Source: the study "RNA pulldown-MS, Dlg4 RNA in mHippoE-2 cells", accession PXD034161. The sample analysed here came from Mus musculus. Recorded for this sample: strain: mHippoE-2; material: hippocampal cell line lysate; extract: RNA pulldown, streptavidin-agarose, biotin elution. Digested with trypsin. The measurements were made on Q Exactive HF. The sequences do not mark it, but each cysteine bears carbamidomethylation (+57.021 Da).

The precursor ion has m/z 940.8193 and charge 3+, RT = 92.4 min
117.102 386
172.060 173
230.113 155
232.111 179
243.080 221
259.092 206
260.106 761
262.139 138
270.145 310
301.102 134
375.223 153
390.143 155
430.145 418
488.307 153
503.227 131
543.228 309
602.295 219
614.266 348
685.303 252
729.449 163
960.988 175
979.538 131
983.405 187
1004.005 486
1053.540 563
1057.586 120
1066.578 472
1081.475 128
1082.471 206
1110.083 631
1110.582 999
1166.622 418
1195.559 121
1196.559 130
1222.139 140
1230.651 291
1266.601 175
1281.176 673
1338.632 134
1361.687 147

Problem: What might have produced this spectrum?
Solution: VCTQLLVSRPDEENISSYLQLLDK
Confidence: 99%

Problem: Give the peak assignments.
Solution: 230.113 int. TQ, 232.111 a2, 259.092 int. EE, 260.106 b2, 262.139 y2, 375.223 y3, 390.143 int. CTQ, 488.307 y4, 503.227 int. CTQL, 602.295 b5, 729.449 y6, 979.538 y8, 1004.005 y17(2+), 1053.540 y18(2+), 1057.586 b9, 1066.578 y9, 1110.083 y19(2+), 1110.582 y19(2+) isotope, 1166.622 y20(2+), 1222.139 y21-17(2+), 1230.651 y21(2+), 1281.176 y22(2+)

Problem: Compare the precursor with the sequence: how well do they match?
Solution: Calculation gives m/z 940.8198, hence an error of -0.5 ppm.

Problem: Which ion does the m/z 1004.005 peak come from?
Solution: m/z 1004.005: y17(2+), the last 17 residues (SRPDEENISSYLQLLDK), charge 2+.

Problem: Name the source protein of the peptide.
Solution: Protein Smaug homolog 1 (Samd4a, Q8CBY1), residues 497 to 520; it is shared, with other genes numbering 1.

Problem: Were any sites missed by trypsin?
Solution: No.